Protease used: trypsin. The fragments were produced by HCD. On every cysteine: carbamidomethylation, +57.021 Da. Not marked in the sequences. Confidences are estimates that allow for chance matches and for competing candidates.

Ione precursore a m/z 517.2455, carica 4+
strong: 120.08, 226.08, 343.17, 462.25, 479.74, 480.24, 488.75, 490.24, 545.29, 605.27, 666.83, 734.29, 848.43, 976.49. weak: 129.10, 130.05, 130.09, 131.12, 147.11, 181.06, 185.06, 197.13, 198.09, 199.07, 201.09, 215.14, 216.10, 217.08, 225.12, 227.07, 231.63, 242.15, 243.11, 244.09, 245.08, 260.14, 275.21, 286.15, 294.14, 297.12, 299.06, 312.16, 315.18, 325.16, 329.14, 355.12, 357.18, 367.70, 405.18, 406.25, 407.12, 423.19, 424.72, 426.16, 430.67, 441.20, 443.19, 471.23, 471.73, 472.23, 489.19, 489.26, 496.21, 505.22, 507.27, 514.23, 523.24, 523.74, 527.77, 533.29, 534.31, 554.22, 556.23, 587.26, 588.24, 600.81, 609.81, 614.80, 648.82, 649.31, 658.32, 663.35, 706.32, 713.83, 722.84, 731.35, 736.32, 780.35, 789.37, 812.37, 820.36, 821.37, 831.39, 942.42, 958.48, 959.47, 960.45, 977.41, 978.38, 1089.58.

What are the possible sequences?
REGFDENEIQNAEQMKK
Posterior probability: 99%

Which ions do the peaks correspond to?
147.11 = y1; 275.21 = y2; 406.25 = y3; 534.31 = y4; 663.35 = y5; 367.70 = y6(2+); 848.43 = y7; 424.72 = y7(2+); 976.49 = y8; 488.75 = y8(2+); 1089.58 = y9; 545.29 = y9(2+); 609.81 = y10(2+); 666.83 = y11(2+); 731.35 = y12(2+); 286.15 = b2; 343.17 = b3; 490.24 = b4; 605.27 = b5; 129.10 = y1-18; 130.09 = y1-17; 958.48 = y8-18; 959.47 = y8-17; 479.74 = y8-18(2+); 480.24 = y8-17(2+); 600.81 = y10-18(2+); 658.32 = y11-17(2+); 722.84 = y12-17(2+); 780.35 = y13-17(2+); 325.16 = b3-18; 472.23 = b4-18; 587.26 = b5-18; 588.24 = b5-17; 315.18 = a3; 462.25 = a4; 201.09 = int. AE; 216.10 = int. EN-28; 217.08 = int. DE-28; 226.08 = int. EN-18; 227.07 = int. DE-18; 242.15 = int. IQ; 243.11 = int. QN; 244.09 = int. EN; 245.08 = int. DE; 260.14 = int. MK; 329.14 = int. AEQ; 357.18 = int. NEI; 443.19 = int. QNAE; 120.08 = immonium F

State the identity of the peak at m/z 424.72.
What appears at m/z 424.72 is y7(2+), namely the last 7 residues (NAEQMKK), charge 2+.